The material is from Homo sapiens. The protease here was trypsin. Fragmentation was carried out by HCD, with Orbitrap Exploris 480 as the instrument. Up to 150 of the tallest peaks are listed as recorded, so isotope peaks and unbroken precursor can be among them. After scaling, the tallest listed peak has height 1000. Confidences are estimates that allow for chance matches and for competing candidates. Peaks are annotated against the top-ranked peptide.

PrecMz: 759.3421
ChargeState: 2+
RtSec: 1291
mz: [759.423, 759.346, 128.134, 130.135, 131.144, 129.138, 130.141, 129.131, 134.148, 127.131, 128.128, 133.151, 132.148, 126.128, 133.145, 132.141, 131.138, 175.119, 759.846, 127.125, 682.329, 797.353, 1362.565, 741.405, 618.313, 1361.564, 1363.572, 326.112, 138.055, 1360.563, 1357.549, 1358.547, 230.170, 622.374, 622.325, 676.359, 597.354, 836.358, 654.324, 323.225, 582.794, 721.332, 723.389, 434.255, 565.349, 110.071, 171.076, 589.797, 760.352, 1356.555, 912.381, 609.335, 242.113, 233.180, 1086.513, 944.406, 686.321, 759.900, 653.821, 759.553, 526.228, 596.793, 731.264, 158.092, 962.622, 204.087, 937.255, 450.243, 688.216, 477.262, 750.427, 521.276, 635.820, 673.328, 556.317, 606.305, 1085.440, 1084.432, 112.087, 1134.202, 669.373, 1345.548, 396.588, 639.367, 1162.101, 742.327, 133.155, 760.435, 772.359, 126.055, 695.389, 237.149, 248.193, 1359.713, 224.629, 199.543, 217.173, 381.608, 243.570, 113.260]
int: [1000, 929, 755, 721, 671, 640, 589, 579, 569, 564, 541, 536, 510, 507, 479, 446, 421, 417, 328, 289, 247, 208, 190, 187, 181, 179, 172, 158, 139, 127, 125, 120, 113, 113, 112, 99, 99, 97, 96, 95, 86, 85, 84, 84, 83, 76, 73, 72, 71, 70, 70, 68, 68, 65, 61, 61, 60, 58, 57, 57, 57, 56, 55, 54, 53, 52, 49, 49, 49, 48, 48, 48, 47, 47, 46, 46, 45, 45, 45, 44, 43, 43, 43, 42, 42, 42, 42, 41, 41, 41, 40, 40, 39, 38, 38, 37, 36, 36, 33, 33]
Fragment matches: y1+ at 175.119; y2+ at 326.112; y4+ at 526.228; y5+ at 682.329; y6+ at 797.353; y7+ at 912.381; y9+ at 1084.432; b1+ at 434.255; b3+ at 606.305; b4+ at 721.332; b5+ at 836.358; b8++ at 596.793; y1-NH3+ at 158.092; parent++ at 759.346; Imm-R-NH3 at 112.087; reporter ion at 126.128; reporter ion at 127.125; reporter ion at 127.131; reporter ion at 128.128; reporter ion at 128.134; reporter ion at 129.131; reporter ion at 129.138; reporter ion at 130.135; reporter ion at 130.141; reporter ion at 131.138; reporter ion at 131.144; reporter ion at 132.141; reporter ion at 132.148; reporter ion at 133.145; reporter ion at 133.151; reporter ion at 133.155; reporter ion at 134.148; parent++ isotope at 759.846; parent++ 2nd isotope at 760.352; y9+ isotope at 1085.440
Ranked matches:
1) (tmtpro)-EGDDDRTVC(triox)R | fairly confident, 90%
Modified residues: a TMTpro tag on the N-terminus and trioxidation on C9
Formula: C51[13C]7H97N17[15N]2O26S
Calculated mass: 1516.6748 Da
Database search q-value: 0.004
Protein: Clusterin (CLU, P10909)
Location: 277-286